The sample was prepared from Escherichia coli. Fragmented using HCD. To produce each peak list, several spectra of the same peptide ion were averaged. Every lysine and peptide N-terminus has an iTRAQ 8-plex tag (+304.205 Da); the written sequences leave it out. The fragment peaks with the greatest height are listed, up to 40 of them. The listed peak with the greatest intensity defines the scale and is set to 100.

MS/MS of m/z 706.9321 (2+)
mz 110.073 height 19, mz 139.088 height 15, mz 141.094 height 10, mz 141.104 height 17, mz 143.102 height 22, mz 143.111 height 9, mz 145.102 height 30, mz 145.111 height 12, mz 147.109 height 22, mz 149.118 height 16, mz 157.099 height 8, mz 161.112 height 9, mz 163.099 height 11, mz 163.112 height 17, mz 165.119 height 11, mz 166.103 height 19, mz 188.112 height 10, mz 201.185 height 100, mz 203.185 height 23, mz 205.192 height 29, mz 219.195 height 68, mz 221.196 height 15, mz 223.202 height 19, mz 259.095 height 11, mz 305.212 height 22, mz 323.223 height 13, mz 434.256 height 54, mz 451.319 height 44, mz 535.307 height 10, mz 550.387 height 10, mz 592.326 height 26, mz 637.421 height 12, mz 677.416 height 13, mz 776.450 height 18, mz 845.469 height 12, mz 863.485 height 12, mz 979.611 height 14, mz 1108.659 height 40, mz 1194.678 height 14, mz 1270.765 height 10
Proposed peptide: ETGIASVK (99%)
Mods: only the fixed ones
Monoisotopic mass: 1411.8496 Da
Protein: UPF0339 protein YegP (yegP, P76402)
Organism: Escherichia coli
Peak labels: 305.212 (tag ion); 434.256 (b1); 451.319 (y1); 535.307 (b2); 550.387 (y2); 592.326 (b3); 637.421 (y3); 776.450 (b5); 845.469 (b6-H2O); 863.485 (b6); 979.611 (y7)